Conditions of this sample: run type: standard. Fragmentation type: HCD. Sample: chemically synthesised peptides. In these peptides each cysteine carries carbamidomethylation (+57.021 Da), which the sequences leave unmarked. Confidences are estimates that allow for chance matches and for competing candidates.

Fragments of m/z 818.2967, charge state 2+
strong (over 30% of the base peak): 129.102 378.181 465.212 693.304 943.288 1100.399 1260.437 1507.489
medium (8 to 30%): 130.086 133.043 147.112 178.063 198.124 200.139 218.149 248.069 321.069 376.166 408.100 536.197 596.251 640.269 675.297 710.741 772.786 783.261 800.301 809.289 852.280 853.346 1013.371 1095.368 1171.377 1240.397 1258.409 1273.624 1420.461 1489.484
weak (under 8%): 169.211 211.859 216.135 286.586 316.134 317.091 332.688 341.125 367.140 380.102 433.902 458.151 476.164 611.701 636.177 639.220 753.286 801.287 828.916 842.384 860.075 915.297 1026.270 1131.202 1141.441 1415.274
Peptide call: KSCCSCCPMSCAK (near certain)
Chemical formula: C59H102N20O22S6 | Calculated mass: 1634.5802 Da | Error: -0.8 ppm | Precursor neutral mass: 1634.579 Da | Order not shown by the fragments: none
What each peak is: {"693.304": "y6+", "129.102": "y1-H2O+", "465.212": "y4+", "943.288": "b7+", "1507.489": "y12+", "1260.437": "y10+", "378.181": "y3+", "1100.399": "y9+", "218.149": "y2+", "853.346": "y7+", "1171.377": "b9+", "133.043": "immonium C(cam)", "809.289": "p-H2O++", "147.112": "y1+", "1420.461": "y11+", "1013.371": "y8+", "408.100": "internal SCC", "248.069": "internal SC", "321.069": "internal CC", "783.261": "b6+", "130.086": "y1-NH3+", "1240.397": "b10-H2O+", "1489.484": "b12+", "1258.409": "b10+", "536.197": "b4+", "710.741": "y11++", "198.124": "b2-H2O+", "376.166": "b3+", "596.251": "y5+", "675.297": "y6-H2O+", "200.139": "y2-H2O+", "216.135": "b2+", "915.297": "a7+", "316.134": "internal PMS", "476.164": "internal CPMS"}